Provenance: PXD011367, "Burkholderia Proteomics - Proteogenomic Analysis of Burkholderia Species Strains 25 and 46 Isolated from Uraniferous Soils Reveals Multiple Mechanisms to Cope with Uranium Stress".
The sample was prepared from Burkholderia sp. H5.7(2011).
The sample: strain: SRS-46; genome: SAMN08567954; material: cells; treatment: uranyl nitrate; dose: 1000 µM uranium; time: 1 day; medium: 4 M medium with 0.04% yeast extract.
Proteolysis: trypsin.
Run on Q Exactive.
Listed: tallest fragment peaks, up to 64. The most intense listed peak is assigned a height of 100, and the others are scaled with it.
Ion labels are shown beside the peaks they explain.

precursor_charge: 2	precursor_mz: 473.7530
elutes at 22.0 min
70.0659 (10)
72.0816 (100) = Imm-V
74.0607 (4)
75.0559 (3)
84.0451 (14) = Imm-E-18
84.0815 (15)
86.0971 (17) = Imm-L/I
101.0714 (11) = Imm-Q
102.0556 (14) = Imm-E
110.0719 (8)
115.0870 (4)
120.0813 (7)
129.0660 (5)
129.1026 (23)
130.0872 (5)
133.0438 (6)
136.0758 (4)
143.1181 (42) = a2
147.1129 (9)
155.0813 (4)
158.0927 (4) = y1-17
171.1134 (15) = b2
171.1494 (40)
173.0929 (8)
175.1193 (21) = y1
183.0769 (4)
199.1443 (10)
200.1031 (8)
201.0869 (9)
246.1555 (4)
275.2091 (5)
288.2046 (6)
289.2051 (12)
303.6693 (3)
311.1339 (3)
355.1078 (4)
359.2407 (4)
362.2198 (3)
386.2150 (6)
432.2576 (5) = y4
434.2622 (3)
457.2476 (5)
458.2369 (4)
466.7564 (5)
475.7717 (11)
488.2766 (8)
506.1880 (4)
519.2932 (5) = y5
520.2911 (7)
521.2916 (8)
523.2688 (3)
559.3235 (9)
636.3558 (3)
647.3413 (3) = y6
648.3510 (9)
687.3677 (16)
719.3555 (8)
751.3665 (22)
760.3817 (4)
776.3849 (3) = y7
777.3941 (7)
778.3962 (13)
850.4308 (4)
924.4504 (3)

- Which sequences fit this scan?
  GIEQSASVR (secure, 98%)

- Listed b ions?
  b2.